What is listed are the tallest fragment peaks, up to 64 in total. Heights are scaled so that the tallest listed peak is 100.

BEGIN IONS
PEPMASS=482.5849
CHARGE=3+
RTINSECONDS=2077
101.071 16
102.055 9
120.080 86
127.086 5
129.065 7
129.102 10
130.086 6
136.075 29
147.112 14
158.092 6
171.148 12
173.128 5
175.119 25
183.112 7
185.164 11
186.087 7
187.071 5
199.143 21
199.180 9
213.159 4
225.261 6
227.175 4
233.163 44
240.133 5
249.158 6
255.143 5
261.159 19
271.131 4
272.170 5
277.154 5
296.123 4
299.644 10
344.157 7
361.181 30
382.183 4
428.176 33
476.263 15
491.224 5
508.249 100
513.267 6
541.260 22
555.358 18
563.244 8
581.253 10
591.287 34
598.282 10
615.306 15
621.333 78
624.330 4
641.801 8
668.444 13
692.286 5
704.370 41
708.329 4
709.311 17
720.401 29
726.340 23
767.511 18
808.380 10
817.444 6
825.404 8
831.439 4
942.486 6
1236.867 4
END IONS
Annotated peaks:
ion	m/z
y1 +R	175.12
y3 +GE	361.18
y4 +F	508.25
y5 +L	621.33
y6 +V	720.40
b4	428.18
b5 +L	541.26
b6 +G	598.28
b7 +Q	726.34
b8 +V	825.40
y1-NH3	158.09
y3-NH3	344.16
y4-NH3	491.22
y7-NH3	831.44
b3-H2O	296.12
b6-NH3	581.25
b7-H2O	708.33
b7-NH3	709.31
b8-NH3	808.38
a5	513.27
int. VL-CO	185.16
int. GQ	186.09
int. GE	187.07
int. VL	213.16
int. LF-CO	233.16
int. LF	261.16
immonium Q	101.07
immonium E	102.06
immonium F	120.08
Leading candidate: PSENLGQVLFGER
Assignment confidence: 0.99
PTMs: none; Elemental formula: C63H100N18O21; Calculated monoisotopic mass: 1444.7310 Da; Mass error: +1.3 ppm; Explained intensity: 63%; Backbone bonds with an ion: 8 of 12

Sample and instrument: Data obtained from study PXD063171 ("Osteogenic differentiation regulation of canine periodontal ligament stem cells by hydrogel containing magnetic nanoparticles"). Organism of origin: Canis lupus lupus. The study tests whether an injectable silk fibroin hydrogel containing magnetic nanohydroxyapatite and/or osteogenic growth peptide promotes osteogenic differentiation of canine periodontal ligament stem cells. Proteomics of cells cultured with the different hydrogel formulations was used to identify the signalling pathways involved. Experimental condition: material: periodontal ligament stem cells. The sample was digested using trypsin. Measured on Q Exactive.